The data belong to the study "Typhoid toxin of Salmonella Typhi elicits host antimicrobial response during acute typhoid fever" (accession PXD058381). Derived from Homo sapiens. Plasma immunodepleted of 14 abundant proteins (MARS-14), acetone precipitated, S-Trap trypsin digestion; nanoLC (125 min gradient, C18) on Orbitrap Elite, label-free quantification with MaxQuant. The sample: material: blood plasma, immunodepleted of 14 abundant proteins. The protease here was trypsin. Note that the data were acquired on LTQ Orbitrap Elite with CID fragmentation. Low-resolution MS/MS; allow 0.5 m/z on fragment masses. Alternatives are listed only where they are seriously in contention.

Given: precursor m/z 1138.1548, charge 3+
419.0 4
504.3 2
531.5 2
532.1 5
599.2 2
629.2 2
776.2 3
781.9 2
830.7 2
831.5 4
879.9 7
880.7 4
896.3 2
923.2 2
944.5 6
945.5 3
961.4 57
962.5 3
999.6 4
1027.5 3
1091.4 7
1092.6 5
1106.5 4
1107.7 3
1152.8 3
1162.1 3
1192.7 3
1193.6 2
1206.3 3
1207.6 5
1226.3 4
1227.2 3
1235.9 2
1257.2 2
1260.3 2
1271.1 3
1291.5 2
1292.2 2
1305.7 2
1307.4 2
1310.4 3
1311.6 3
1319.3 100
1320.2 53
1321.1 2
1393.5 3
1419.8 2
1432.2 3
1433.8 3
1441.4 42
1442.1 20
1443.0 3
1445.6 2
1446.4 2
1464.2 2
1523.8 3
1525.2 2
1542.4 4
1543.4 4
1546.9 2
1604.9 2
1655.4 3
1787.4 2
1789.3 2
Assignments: nothing assigned
ID: unassigned
Neutral mass: 3411.443 Da